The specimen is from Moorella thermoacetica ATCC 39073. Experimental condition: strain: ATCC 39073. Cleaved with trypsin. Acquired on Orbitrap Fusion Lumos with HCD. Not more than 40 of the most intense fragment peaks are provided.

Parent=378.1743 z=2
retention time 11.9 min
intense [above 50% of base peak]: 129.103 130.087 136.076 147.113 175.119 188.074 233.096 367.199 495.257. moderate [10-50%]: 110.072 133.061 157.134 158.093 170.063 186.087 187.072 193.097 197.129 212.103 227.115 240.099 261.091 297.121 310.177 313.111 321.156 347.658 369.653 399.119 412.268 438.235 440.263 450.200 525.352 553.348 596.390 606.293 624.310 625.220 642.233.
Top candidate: MEGAGYK (99%)
Mass error: +2.7 ppm | Cleavages seen: 5 of 6 | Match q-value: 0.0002 | Measured neutral mass: 754.334 Da | Cleavage: one end was not made by the enzyme | Residues whose order the peaks leave open: M1-E2
Matched peaks: 129.103 is y1-H2O | 136.076 is immonium Y | 495.257 is y5 | 147.113 is y1 | 233.096 is a2 | 130.087 is y1-NH3 | 367.199 is y3 | 310.177 is y2 | 606.293 is y6-H2O | 438.235 is y4 | 186.087 is internal-GAG | 187.072 is internal-EG | 261.091 is b2